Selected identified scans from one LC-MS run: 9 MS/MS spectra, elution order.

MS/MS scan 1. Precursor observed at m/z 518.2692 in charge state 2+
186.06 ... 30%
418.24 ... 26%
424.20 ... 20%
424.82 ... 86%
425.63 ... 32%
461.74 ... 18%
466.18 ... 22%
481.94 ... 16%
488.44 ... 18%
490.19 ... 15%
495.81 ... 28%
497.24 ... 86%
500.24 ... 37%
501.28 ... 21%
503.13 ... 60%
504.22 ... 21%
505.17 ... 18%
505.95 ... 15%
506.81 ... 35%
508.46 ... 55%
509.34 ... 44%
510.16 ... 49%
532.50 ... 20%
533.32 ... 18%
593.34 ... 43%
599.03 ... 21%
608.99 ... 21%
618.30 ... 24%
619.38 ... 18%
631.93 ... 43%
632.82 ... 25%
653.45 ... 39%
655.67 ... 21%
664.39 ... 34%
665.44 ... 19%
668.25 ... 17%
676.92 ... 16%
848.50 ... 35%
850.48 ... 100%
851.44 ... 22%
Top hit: GKWMDLASK (0.99)
Modifications: none
Precursor mass error: +1.9 ppm
Source protein: Myosin-binding protein C, slow-type (Mybpc1, A0A571BEN1)
Species: Mus musculus
Precursor neutral mass: 1034.524 Da
Residues whose order the peaks leave open: G1-K2, L6-K9
Peak annotations:
b2: 186.06
y4: 418.24
b4: 503.13
b4 M+1: 504.22
b5: 618.30
y6: 664.39
y6 M+1: 665.44
y7: 850.48
y7 M+1: 851.44

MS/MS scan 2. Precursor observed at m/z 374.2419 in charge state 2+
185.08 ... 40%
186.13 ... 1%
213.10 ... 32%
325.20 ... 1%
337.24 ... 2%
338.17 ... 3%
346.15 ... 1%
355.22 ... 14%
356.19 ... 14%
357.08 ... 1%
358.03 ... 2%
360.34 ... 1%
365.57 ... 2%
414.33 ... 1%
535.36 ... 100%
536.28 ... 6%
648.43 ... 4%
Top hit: IVAAFVK (0.85)
Modifications: none
Precursor mass error: +0.2 ppm
Source protein: Medium-chain acyl-CoA ligase ACSF2, mitochondrial (Q7TQ05)
Species: Mus musculus
Precursor neutral mass: 746.469 Da
Residues whose order the peaks leave open: I1-V2, F5-K7
Peak annotations:
a2: 185.08
b2: 213.10
b4-H2O: 337.24
b4-NH3: 338.17
b4: 355.22
y5: 535.36
y5 M+1: 536.28

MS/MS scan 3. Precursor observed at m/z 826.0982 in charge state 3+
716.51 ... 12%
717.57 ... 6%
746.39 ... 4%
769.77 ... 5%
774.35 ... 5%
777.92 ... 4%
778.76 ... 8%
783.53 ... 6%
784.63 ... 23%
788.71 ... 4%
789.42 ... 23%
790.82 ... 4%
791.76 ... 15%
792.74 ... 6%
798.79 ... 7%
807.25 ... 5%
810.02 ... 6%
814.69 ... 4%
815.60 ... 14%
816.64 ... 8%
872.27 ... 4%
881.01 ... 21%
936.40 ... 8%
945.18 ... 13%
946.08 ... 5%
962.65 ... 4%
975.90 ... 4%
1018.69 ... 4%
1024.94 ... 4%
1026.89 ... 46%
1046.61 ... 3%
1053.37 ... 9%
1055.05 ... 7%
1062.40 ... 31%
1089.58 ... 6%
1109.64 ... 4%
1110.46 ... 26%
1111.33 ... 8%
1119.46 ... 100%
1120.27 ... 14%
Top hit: AHGSAGHSGTLLQAILEVVETETR (0.90)
Modifications: none
Precursor mass error: +0.4 ppm
Source protein: 24-hydroxycholesterol 7-alpha-hydroxylase (Cyp39a1, Q9JKJ9)
Species: Mus musculus
Precursor neutral mass: 2475.273 Da
Residues whose order the peaks leave open: A1-S4, G6-L12, Q13-R24
Peak annotations:
y19^2: 1026.89
y20^2: 1062.40
b12: 1089.58

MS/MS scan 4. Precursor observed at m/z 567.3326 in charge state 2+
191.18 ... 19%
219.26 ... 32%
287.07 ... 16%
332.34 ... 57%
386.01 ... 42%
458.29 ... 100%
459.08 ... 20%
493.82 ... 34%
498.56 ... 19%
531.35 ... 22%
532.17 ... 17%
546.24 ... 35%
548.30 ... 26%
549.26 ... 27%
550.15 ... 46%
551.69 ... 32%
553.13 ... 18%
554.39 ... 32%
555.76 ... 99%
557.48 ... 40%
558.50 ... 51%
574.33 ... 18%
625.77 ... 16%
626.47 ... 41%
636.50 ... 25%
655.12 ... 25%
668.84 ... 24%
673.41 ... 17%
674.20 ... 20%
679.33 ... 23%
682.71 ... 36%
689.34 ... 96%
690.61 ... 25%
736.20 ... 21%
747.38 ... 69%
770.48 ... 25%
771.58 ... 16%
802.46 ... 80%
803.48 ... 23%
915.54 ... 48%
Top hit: FALLDLEKGK (0.99)
Modifications: none
Precursor mass error: +1.3 ppm
Source protein: Myomesin-3 (Myom3, A2ABU4)
Species: Mus musculus
Precursor neutral mass: 1132.651 Da
Residues whose order the peaks leave open: E7-K10
Peak annotations:
a2: 191.18
b2: 219.26
y3 or b3: 332.34
y8^2: 458.29
y9^2: 493.82
prec-H2O^2: 558.50
y5: 574.33
b6: 673.41
y6: 689.34
y7: 802.46
y7 M+1: 803.48
y8: 915.54

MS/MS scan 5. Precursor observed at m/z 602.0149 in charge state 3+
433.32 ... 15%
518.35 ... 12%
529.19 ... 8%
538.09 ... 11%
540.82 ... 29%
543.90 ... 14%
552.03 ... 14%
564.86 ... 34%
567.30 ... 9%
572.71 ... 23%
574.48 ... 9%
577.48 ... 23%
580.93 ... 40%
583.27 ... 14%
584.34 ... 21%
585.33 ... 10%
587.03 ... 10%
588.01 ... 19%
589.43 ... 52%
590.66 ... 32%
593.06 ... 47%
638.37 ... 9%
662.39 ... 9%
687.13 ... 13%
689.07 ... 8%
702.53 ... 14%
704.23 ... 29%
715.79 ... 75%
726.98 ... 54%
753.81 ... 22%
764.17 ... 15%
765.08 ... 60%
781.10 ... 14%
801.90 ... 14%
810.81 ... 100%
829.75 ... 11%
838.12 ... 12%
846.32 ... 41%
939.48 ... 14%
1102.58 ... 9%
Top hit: IANVNKALDYIASKGVK (0.99)
Modifications: none
Precursor mass error: -1.4 ppm
Source protein: Alpha-actinin-2 (Actn2, Q9JI91)
Species: Mus musculus
Precursor neutral mass: 1803.023 Da
Residues whose order the peaks leave open: N5-K6, A7-D9, S13-V16
Peak annotations:
y8^2: 433.32
y5: 518.35
y15^3: 540.82
b10^2: 552.03
y11^2: 583.27
y6: 589.43
y7: 702.53
y13^2: 704.23
y14^2: 753.81
y15^2: 810.81
b16^2: 829.75
y16^2: 846.32
b9: 939.48
b10: 1102.58

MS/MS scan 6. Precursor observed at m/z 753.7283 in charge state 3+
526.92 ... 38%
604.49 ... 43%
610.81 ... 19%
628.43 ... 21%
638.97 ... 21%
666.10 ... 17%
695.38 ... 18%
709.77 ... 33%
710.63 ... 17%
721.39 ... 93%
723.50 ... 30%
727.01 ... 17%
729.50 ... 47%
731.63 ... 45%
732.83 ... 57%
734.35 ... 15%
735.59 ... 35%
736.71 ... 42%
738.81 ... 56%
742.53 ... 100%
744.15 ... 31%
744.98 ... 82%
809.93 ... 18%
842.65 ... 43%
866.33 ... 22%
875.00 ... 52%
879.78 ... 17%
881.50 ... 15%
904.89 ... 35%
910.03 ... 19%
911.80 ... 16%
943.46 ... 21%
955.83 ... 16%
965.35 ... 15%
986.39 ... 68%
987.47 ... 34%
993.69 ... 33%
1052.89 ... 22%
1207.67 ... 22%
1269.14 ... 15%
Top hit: IC[Carbamidomethyl]AENKYGVGDPILTEPAIAK (0.90)
Modifications: carbamidomethylation on C2
Precursor mass error: +0.6 ppm
Source protein: Titin (Ttn, A2ASS6)
Species: Mus musculus
Precursor neutral mass: 2258.163 Da
Residues whose order the peaks leave open: I1-C2, A3-D11, E16-A18, I19-K21
Peak annotations:
y10^2: 526.92
b11^2: 604.49
y6: 628.43
b13^2: 709.77
y7: 729.50
y8: 842.65
y9: 955.83
b18^2: 965.35
y19^2: 993.69
y10: 1052.89
b11: 1207.67

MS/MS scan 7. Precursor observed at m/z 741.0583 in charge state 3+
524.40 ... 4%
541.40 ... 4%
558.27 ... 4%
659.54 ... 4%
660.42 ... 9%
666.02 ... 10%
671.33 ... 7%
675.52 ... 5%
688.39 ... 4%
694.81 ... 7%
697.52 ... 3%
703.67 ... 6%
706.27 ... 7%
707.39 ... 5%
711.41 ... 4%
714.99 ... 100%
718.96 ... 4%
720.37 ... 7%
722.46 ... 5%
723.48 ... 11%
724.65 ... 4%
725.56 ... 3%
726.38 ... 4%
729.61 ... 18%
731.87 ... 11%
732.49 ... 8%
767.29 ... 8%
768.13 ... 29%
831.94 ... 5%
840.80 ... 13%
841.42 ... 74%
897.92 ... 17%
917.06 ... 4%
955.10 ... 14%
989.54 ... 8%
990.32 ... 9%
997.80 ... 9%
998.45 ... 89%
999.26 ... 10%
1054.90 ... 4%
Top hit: LLSNLFANYAGADAPADKGKGK (0.90)
Modifications: none
Precursor mass error: -0.4 ppm
Source protein: Myosin-7 (Myh7, Q91Z83)
Species: Mus musculus
Precursor neutral mass: 2220.153 Da
Residues whose order the peaks leave open: S3-N4, N8-A14, P15-K18, G19-K22
Peak annotations:
b5-NH3: 524.40
b5: 541.40
a6: 660.42
y14-H2O^2 or y20^3: 666.02
b6-NH3: 671.33
b6: 688.39
b14^2: 711.41
y15^2: 731.87
y16^2: 767.29
y17^2: 841.42
y18^2: 897.92
b18^2: 917.06
y20^2: 998.45

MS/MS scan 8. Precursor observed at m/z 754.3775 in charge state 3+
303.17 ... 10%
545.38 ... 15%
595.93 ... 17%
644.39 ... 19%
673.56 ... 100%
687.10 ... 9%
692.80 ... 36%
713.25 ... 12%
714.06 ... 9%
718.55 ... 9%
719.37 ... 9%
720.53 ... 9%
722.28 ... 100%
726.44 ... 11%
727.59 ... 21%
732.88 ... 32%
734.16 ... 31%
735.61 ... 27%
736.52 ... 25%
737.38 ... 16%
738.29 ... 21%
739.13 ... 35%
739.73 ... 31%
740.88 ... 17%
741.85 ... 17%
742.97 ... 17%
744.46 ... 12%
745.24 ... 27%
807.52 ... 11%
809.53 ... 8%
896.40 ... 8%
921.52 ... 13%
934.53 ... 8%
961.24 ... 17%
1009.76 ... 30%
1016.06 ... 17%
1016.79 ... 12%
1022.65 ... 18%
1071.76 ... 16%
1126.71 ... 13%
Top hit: WGPPKDDGGSEITNYVLEKR (0.90)
Modifications: none
Precursor mass error: -0.8 ppm
Source protein: Titin (Ttn, A2ASS6)
Species: Mus musculus
Precursor neutral mass: 2260.111 Da
Residues whose order the peaks leave open: P4-I12, L17-E18, K19-R20
Peak annotations:
y2: 303.17
y4: 545.38
y5: 644.39
y18^3: 673.56
y19^3: 692.80
y6: 807.52
b15^2: 809.53
y7: 921.52
y17^2: 961.24
y18^2: 1009.76
y8: 1022.65

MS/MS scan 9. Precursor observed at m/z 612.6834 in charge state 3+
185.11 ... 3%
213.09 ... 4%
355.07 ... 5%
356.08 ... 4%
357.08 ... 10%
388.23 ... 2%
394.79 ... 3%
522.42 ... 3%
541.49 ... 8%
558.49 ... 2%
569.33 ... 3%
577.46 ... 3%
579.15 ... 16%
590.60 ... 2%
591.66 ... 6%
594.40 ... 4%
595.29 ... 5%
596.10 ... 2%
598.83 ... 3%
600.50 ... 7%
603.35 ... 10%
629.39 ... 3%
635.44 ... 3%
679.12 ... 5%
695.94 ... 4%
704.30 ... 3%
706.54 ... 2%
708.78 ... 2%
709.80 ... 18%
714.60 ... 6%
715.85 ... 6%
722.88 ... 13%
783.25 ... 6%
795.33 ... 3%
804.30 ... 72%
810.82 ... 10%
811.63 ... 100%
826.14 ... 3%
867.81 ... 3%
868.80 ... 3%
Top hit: TKYSSPVDMLGVVLAKK (0.99)
Modifications: none
Precursor mass error: +3.1 ppm
Source protein: Nebulin (Neb, A0A571BF58)
Species: Mus musculus
Precursor neutral mass: 1835.028 Da
Residues whose order the peaks leave open: P6-L10, G11-V12, V13-K17
Peak annotations:
b2-NH3: 213.09
y5-NH3: 541.49
y5: 558.49
y16^3: 579.15
y12^2: 635.44
y13^2: 679.12
y7: 714.60
y14^2: 722.88
y15^2: 804.30

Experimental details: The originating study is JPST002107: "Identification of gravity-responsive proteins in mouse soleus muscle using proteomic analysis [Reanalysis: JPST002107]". The sample under study is from Mus musculus. Proteolysis was carried out with trypsin. Instrument: LTQ Orbitrap Elite; fragmentation: CID. Fragment masses are of low resolution, good to about 0.5 m/z.